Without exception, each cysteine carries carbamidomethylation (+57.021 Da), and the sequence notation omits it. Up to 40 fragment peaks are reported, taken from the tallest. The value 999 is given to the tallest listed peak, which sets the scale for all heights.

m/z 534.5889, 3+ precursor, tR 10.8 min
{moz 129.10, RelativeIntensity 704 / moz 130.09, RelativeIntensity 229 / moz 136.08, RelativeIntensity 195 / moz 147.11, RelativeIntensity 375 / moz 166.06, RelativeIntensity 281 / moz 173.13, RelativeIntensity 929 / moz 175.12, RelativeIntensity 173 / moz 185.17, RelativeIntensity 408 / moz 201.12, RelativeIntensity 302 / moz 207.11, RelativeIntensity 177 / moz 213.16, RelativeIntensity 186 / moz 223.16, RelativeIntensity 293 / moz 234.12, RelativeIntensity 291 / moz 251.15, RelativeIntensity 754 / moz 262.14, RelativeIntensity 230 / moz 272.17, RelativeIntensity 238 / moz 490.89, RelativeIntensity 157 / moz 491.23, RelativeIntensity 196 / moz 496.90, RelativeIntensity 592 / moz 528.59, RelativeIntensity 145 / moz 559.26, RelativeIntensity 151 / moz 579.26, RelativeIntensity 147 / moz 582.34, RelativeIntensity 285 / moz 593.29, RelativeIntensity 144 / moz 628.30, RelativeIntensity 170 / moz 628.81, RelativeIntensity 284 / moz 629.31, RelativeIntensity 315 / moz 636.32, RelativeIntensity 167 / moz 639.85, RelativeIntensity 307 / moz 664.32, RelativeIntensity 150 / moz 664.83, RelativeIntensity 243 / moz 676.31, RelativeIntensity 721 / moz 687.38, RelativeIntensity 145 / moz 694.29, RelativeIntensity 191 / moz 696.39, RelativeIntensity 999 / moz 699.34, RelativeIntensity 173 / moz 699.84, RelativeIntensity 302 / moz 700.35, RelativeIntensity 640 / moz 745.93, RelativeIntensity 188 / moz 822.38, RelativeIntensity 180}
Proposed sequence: LHSFTGHKDWMDK, high, 99%
Precursor mass error: -0.5 ppm | Backbone bonds with an ion: 8 of 12 | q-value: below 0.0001 | From protein: Spermatogenesis-associated protein 20 (Spata20, Q80YT5) | Position in protein: 660-672 | Organism: Mus musculus | Order taken from the database: S3-F4, T5-H7, W10-M11
Assigned peaks: b2+ (251.15) | y11++ (676.31) | y1-H2O+ (129.10) | y12+++ (496.90) | y1+ (147.11) | a2+ (223.16) | b4-H2O++ (234.12) | y2+ (262.14) | y1-NH3+ (130.09) | y5+ (694.29) | y6+ (822.38) | y9++ (559.26) | y4+ (579.26) | p-H2O+++ (528.59)

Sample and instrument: Origin (species): Mus musculus. Conditions of this sample: material: chromatoid body from testis; genotype: control (Smg6 floxed, Ngn3-Cre negative); extract: DDX4 immunoprecipitation (chromatoid body isolation). The protease used was trypsin. Acquisition: HCD on LTQ Orbitrap Elite.